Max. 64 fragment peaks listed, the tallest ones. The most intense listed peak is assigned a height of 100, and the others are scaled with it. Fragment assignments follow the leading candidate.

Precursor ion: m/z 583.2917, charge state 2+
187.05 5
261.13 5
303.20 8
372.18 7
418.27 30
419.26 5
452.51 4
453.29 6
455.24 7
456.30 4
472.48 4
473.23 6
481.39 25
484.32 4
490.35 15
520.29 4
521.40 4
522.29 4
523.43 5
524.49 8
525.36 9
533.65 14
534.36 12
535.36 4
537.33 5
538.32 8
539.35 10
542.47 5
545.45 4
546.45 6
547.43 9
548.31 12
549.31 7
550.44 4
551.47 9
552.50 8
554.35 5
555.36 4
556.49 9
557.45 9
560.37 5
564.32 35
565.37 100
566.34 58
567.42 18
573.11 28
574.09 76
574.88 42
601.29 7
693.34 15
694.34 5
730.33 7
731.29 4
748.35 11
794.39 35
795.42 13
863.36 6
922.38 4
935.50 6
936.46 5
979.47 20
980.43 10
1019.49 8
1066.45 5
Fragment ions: 303.20 (y3 +GVK), 418.27 (y4 +N(deam)), 565.37 (y5 +F), 693.34 (y6 +Q), 794.39 (y7 +T), 922.38 (y8 +Q), 979.47 (y9 +G), 490.35 (y9++), 1066.45 (y10 +S), 533.65 (y10++), 187.05 (b2 +VS), 372.18 (b4 +GQ), 473.23 (b5 +T), 601.29 (b6 +Q), 748.35 (b7 +F), 863.36 (b8 +N(deam)), 1019.49 (b10 +GV), 548.31 (y5-NH3), 481.39 (y9-H2O++), 455.24 (b5-H2O), 730.33 (b7-H2O), 574.09 (parent-H2O++), 419.26 (y4 isotope), 694.34 (y6 isotope), 795.42 (y7 isotope), 980.43 (y9 isotope)
ID: VSGQTQFN(deam)GVK (firm, 99%)
PTMs: deamidation on N8; Calculated mass: 1164.5775 Da; Error: -7.4 ppm; Backbone bonds with an ion: 9 of 10; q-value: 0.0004; Precursor neutral mass: 1164.569 Da; Order not shown by the fragments: G9-V10

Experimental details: Cells pelleted and boiled in SDS buffer; SDS-PAGE with six gel slices per lane; TCEP reduction, iodoacetamide alkylation, trypsin digestion; label-free HPLC-ESI-MS/MS on an LTQ Orbitrap Velos Pro. The peptides come from proteins digested with trypsin. Analysis was carried out on LTQ Orbitrap Velos. Fragment m/z values are accurate only to about 0.5.